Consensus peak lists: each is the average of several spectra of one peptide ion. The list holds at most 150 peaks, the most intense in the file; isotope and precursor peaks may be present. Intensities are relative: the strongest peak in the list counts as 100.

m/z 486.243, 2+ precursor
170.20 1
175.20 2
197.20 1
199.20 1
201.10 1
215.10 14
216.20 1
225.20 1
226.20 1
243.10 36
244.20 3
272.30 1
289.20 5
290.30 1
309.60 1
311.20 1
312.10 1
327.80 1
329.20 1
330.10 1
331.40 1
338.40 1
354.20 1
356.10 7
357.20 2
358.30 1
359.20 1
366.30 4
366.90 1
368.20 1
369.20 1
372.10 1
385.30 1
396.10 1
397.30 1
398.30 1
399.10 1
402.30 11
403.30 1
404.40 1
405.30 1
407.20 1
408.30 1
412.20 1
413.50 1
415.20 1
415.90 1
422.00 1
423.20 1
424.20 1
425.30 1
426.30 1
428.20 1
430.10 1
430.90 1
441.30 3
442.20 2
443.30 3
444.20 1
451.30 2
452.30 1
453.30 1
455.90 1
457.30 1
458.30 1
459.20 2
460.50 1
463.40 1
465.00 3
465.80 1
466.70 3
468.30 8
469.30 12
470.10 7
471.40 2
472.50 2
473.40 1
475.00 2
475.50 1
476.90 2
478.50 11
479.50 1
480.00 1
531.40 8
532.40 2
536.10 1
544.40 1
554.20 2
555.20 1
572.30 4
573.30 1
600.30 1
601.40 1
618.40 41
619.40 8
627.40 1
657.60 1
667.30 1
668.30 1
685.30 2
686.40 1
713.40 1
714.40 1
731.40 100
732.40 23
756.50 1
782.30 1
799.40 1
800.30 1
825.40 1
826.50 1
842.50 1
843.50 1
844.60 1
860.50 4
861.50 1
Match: Q(pyro)EISEINR
Conf.: 99%
Other candidates: nothing close
Modifications: cyclisation to pyroglutamate on Q1; Molecular formula: C40H66N12O16; Calculated mass: 970.4720 Da; Backbone bonds with an ion: 6 of 7
Assignments: y2 289.20, y6 2+ 366.30, y3 402.30, y3 iso1 403.30, b4 441.30, y4 531.40, y4 iso1 532.40, y5 618.40, y5 iso1 619.40, y6 731.40, y6 iso1 732.40, y7 860.50, y7 iso1 861.50

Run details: Organism of origin: Rattus norvegicus. Fragmentation was done with CID. Low-resolution MS/MS; allow 0.5 m/z on fragment masses.